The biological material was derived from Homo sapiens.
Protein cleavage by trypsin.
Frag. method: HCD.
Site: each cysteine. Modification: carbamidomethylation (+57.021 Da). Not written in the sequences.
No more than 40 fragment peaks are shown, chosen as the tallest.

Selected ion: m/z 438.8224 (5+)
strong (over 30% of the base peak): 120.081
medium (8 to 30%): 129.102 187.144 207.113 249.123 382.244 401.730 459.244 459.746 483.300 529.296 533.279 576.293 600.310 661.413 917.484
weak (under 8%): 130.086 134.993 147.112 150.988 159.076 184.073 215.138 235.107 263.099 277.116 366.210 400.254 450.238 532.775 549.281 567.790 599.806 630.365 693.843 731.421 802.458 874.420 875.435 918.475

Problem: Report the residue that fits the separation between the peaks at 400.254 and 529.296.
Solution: The step is 129.042; glutamate (E) has residue mass 129.043 and matches it.

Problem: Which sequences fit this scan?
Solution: KVATEFESFSFDATFHAKK
Confidence in the match: 99%

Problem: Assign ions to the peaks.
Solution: immonium F (120.08) | y1-H2O (129.10) | y1-NH3 (130.09) | y1 (147.11) | int(SF-CO) (207.11) | int(SF) (235.11) | int(TF) (249.12) | int(FD) (263.10) | int(EF) (277.12) | y6^2+ (366.21) | b4-H2O (382.24) | b4 (400.25) | y7^2+ (401.73) | y8-H2O^2+ (450.24) | y8^2+ (459.24) | y4 (483.30) | b5 (529.30) | y9^2+ (532.78) | y9^2+ isotope (533.28) | y10-NH3^2+ (567.79) | y10^2+ (576.29) | y5 (630.37) | y6 (731.42) | y7 (802.46) | b8-H2O (874.42) | y8 (917.48)

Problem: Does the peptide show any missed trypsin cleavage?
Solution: The chain stayed uncut after K1 and K18, which makes 2.

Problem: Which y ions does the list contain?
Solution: y1, y4, y5, y6, y7, y8, y9 and y10.

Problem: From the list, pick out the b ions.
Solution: b4 and b5.

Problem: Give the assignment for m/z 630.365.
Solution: The ion y5 gives the peak at m/z 630.365; it corresponds to the last 5 residues (FHAKK), charge 1+.